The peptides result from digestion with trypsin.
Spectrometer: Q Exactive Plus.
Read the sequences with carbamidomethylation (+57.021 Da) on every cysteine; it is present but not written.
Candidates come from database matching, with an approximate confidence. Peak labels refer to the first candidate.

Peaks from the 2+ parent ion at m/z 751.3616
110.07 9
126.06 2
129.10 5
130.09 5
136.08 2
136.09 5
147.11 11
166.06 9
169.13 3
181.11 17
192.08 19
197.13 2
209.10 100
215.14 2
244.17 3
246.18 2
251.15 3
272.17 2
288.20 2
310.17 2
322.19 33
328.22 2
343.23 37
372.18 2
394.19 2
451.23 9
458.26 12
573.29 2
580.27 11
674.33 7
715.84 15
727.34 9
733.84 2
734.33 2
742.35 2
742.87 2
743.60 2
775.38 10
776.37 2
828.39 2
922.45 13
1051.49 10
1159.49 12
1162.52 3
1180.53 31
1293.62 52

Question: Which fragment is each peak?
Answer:
mz,ion
147.11,y1
246.18,y2
343.23,y3
458.26,y4
573.29,y5
674.33,y6
775.38,y7
922.45,y8
1051.49,y9
1180.53,y10
1293.62,y11
715.84,y12^2+
209.10,b2
322.19,b3
451.23,b4
580.27,b5
727.34,b6
828.39,b7
1159.49,b10
129.10,y1-H2O
130.09,y1-NH3
1162.52,y10-H2O
181.11,a2
742.35,p-H2O^2+
169.13,int PV-CO
197.13,int PV
251.15,int HL
372.18,int LEE
110.07,immonium H

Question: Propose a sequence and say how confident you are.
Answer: AHLEEFTTDDPVK
Estimated confidence: almost certain

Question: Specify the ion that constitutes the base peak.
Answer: Peak at m/z 209.10, assigned b2: the first 2 residues (AH), charge 1+.

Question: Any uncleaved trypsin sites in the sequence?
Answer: Missed cleavages: none.

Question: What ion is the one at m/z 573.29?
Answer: At m/z 573.29: y5, corresponding to the last 5 residues (DDPVK), charge 1+.